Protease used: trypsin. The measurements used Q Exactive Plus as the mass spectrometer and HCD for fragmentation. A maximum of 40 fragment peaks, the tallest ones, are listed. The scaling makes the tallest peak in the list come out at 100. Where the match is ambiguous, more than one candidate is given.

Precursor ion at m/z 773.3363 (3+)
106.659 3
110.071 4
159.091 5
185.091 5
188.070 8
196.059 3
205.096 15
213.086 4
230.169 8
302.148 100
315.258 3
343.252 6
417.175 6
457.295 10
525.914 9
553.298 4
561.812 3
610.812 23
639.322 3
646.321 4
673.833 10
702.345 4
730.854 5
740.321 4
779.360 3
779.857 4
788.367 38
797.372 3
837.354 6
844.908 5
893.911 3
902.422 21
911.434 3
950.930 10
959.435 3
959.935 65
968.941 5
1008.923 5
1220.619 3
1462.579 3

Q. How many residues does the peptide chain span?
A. Residue count: 18.

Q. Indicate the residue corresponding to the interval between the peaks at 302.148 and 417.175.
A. Gap of 115.027 observed, consistent with residue mass 115.027 for aspartate (D).

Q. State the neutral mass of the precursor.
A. 2316.987 Da = 3 × (m/z − 1.00728).

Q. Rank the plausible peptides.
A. [+229.1629]-LNPHREEDGS[+79.9663]GGDLDDPW
Conf.: 99%
Competing matches: none close

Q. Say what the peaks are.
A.
| m/z | ion |
|---|---|
| 205.096 | y_1 |
| 302.148 | y_2 |
| 417.175 | y_3 |
| 343.252 | b_1 |
| 457.295 | b_2 |
| 553.298 | b_7²⁺ |
| 1220.619 | b_8 |
| 610.812 | b_8²⁺ |
| 639.322 | b_9²⁺ |
| 837.354 | b_13²⁺ |
| 1008.923 | b_16²⁺ |
| 673.833 | b_10-H3PO4²⁺ |
| 702.345 | b_11-H3PO4²⁺ |
| 730.854 | b_12-H3PO4²⁺ |
| 788.367 | b_13-H3PO4²⁺ |
| 844.908 | b_14-H3PO4²⁺ |
| 902.422 | b_15-H3PO4²⁺ |
| 959.935 | b_16-H3PO4²⁺ |
| 315.258 | a_1 |
| 185.091 | int DP-CO |
| 213.086 | int DP |
| 110.071 | imm(H) |
| 159.091 | imm(W) |
| 230.169 | cleaved tag |

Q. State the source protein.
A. Protein phosphatase 1B (ppm1bb, Q5U386), residues 365 to 382.

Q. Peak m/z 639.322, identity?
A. m/z: 639.322 | Ion: b_9²⁺ | Description: the first 9 residues (LNPHREEDG), charge 2+

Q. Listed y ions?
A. y1, y2 and y3.